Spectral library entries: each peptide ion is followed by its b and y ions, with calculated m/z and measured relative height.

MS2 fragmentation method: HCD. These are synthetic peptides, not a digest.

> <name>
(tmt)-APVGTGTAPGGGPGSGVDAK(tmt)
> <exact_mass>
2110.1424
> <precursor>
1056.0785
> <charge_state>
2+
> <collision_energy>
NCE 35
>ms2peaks
301.2073 58 = b1+
376.2757 24 = y1+
398.2601 7 = b2+
447.3128 77 = y2+
497.3285 17 = b3+
554.3500 11 = b4+
562.3398 19 = y3+
614.3302 16 = y12++
649.8488 3 = y13++
655.3976 10 = b5+
661.4082 5 = y4+
712.4191 8 = b6+
718.4297 11 = y5+
805.4617 9 = y6+
807.9179 1 = y17++
813.4668 32 = b7+
862.4832 3 = y7+
884.5039 44 = b8+
905.9785 14 = y19++
959.5359 25 = y8+
981.5566 3 = b9+
1016.5574 16 = y9+
1038.5781 5 = b10+
1073.5789 14 = y10+
1095.5996 6 = b11+
1130.6003 12 = y11+
1152.6211 9 = b12+
1227.6531 100 = y12+
1298.6902 15 = y13+
1393.7273 2 = b15+
1399.7379 5 = y14+
1450.7488 2 = b16+
1456.7593 11 = y15+
1549.8171 2 = b17+
1557.8070 4 = y16+
1614.8285 10 = y17+
1664.8441 12 = b18+
1735.8812 3 = b19+
1810.9497 16 = y19+
//

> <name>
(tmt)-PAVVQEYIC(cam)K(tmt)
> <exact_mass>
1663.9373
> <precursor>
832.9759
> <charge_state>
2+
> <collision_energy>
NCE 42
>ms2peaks
327.2230 4 = b1+
376.2757 24 = y1+
398.2601 100 = b2+
497.3285 67 = b3+
536.3064 30 = y2+
596.3969 24 = b4+
649.3904 10 = y3+
724.4555 14 = b5+
812.4538 7 = y4+
853.4981 15 = b6+
941.4964 4 = y5+
1016.5614 6 = b7+
1069.5549 4 = y6+
1129.6455 2 = b8+
1168.6234 3 = y7+
//

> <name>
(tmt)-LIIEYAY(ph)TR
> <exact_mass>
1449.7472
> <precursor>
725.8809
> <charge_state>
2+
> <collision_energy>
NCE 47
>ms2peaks
175.1190 68 = y1+
276.1666 16 = y2+
343.2543 100 = b1+
456.3383 61 = b2+
519.1963 6 = y3+
569.4224 29 = b3+
590.2334 10 = y4+
698.4650 51 = b4+
753.2968 18 = y5+
861.5283 11 = b5+
882.3394 2 = y6+
932.5654 5 = b6+
995.4234 8 = y7+
1108.5074 5 = y8+
//

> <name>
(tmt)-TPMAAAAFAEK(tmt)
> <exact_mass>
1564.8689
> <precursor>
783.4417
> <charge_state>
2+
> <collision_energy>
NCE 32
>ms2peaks
331.2179 100 = b1+
376.2757 33 = y1+
505.3183 15 = y2+
559.3112 8 = b3+
576.3555 21 = y3+
618.3364 8 = y10++
630.3483 14 = b4+
701.3854 12 = b5+
723.4238 21 = y4+
772.4225 12 = b6+
794.4610 18 = y5+
843.4596 12 = b7+
865.4981 16 = y6+
936.5352 12 = y7+
990.5280 5 = b8+
1007.5723 8 = y8+
1061.5651 3 = b9+
1138.6128 2 = y9+
1190.6077 5 = b10+
1235.6655 32 = y10+
//

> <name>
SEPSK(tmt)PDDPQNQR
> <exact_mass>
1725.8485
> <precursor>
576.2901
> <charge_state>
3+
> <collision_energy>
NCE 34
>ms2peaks
175.1190 13 = y1+
217.0819 26 = b2+
303.1775 2 = y2+
321.6695 13 = y5++
379.7159 2 = b5++
417.2205 5 = y3+
485.2229 26 = y8++
545.2791 5 = y4+
642.3318 100 = y5+
663.8518 11 = y9++
707.3678 15 = y10++
755.8942 49 = y11++
757.3588 16 = y6+
758.4246 6 = b5+
776.8757 1 = b12++
872.3857 5 = y7+
969.4385 33 = y8+
1085.5312 1 = b8+
//

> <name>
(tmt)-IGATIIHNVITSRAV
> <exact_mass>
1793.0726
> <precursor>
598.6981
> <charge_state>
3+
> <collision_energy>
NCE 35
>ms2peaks
118.0863 2 = y1+
189.1234 2 = y2+
343.2543 6 = b1+
345.2245 2 = y3+
400.2757 4 = b2+
432.2565 6 = y4+
468.2974 41 = b7++
498.7829 36 = y9++
525.3189 62 = b8++
533.3042 32 = y5+
572.3605 72 = b4+
574.8531 19 = b9++
631.3951 4 = b10++
646.3882 64 = y6+
685.4446 100 = b5+
726.4201 3 = y14++
745.4567 44 = y7+
798.5287 79 = b6+
859.4996 74 = y8+
935.5876 1 = b7+
996.5585 23 = y9+
1109.6426 3 = y10+
//

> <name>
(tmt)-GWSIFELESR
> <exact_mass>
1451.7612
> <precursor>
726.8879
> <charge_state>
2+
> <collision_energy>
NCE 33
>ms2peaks
175.1190 23 = y1+
262.1510 100 = y2+
287.1917 16 = b1+
391.1936 3 = y3+
473.2710 11 = b2+
504.2776 20 = y4+
560.3030 10 = b3+
633.3203 2 = y5+
673.3871 13 = b4+
780.3887 3 = y6+
820.4555 6 = b5+
893.4727 2 = y7+
949.4981 15 = b6+
980.5048 5 = y8+
1062.5822 4 = b7+
1166.5841 1 = y9+
1191.6248 5 = b8+
//

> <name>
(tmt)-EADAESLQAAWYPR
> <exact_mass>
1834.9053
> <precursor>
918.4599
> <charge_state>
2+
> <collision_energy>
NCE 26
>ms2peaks
175.1190 6 = y1+
272.1717 23 = y2+
359.2128 34 = b1+
430.2499 18 = b2+
435.2350 14 = y3+
545.2769 100 = b3+
546.2853 11 = y9++
616.3140 11 = b4+
621.3143 8 = y4+
692.3515 9 = y5+
745.3566 24 = b5+
763.3886 11 = y6+
832.3886 10 = b6+
891.4471 11 = y7+
945.4727 10 = b7+
1004.5312 7 = y8+
1073.5312 12 = b8+
1091.5632 20 = y9+
1144.5684 9 = b9+
1215.6055 19 = b10+
1220.6058 8 = y10+
1291.6429 52 = y11+
1401.6848 9 = b11+
1406.6699 10 = y12+
1477.7070 16 = y13+
1564.7480 9 = b12+
1661.8009 2 = b13+
//

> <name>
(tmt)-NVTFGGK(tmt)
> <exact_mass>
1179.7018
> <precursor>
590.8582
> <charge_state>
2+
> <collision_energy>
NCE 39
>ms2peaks
344.2131 100 = b1+
376.2757 27 = y1+
433.2972 18 = y2+
443.2816 63 = b2+
490.3187 56 = y3+
544.3292 42 = b3+
637.3871 52 = y4+
691.3976 16 = b4+
738.4348 79 = y5+
748.4191 11 = b5+
805.4406 6 = b6+
837.5032 33 = y6+
//

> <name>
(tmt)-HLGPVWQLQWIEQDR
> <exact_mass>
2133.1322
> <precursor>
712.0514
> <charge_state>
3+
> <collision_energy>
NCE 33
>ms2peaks
175.1190 16 = y1+
269.1710 6 = b3++
290.1459 5 = y2+
317.6974 8 = b4++
367.2291 53 = b1+
418.2045 13 = y3+
423.7089 1 = y6++
460.2712 34 = b6++
480.3132 15 = b2+
524.3005 100 = b7++
537.3347 28 = b3+
547.2471 27 = y4+
580.8425 22 = b8++
634.3874 2 = b4+
644.8718 12 = b9++
660.3311 29 = y5+
733.4558 41 = b5+
737.9115 3 = b10++
846.4105 39 = y6+
919.5352 12 = b6+
974.4690 24 = y7+
1047.5938 6 = b7+
1087.5531 17 = y8+
1160.6777 3 = b8+
1215.6117 5 = y9+
1288.7363 2 = b9+
1401.6909 2 = y10+
//

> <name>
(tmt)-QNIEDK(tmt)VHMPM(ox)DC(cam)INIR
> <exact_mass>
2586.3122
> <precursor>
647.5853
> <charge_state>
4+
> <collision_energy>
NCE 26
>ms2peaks
175.1190 7 = y1+
288.2030 1 = y2+
358.2288 1 = b1+
402.2459 3 = y3+
469.2151 1 = y7++
472.2717 2 = b2+
474.9417 75 = b8+++
515.3300 3 = y4+
517.7415 100 = y8++
518.6219 43 = b9+++
550.9728 3 = b10+++
583.2618 21 = y9++
585.3558 2 = b3+
586.9720 11 = y12+++
593.8452 11 = b6++
599.9846 6 = b11+++
625.3143 5 = y13+++
638.3269 14 = b12+++
643.3795 47 = b7++
651.7912 3 = y10++
675.3607 10 = y5+
691.6705 3 = b13+++
711.9089 73 = b8++
714.3984 3 = b4+
729.3651 3 = b14+++
744.0375 1 = y16+++
767.3795 5 = b15+++
777.4291 72 = b9++
790.3876 10 = y6+
805.0742 3 = b16+++
829.4253 7 = b5+
937.4230 4 = y7+
1034.4757 30 = y8+
1165.5162 3 = y9+
//

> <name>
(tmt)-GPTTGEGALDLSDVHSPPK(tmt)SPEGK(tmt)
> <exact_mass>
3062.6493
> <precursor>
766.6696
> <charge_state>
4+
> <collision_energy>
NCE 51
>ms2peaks
287.1917 74 = b1+
330.1999 2 = y4++
376.2757 23 = y1+
384.2444 9 = b2+
433.2972 62 = y2+
485.2921 53 = b3+
562.3398 16 = y3+
586.3398 62 = b4+
600.8713 29 = y7++
643.3613 77 = b5+
649.3976 16 = y8++
659.3926 72 = y4+
692.9136 4 = y9++
746.4246 47 = y5+
772.4039 63 = b6+
773.4179 31 = b19+++
802.4286 6 = b20+++
829.4253 100 = b7+
900.4624 53 = b8+
1013.5465 9 = b9+
1103.6825 4 = y6+
1128.5735 28 = b10+
1200.7352 5 = y7+
1297.7880 2 = y8+
1443.7164 5 = b13+
//

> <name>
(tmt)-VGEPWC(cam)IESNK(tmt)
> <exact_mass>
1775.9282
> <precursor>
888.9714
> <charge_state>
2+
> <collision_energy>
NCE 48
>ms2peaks
329.2386 100 = b1+
376.2757 38 = y1+
386.2601 96 = b2+
490.3187 14 = y2+
515.3027 79 = b3+
577.3507 21 = y3+
612.3555 13 = b4+
706.3933 12 = y4+
798.4348 8 = b5+
819.4774 4 = y5+
958.4654 5 = b6+
979.5080 3 = y6+
1165.5873 1 = y7+
//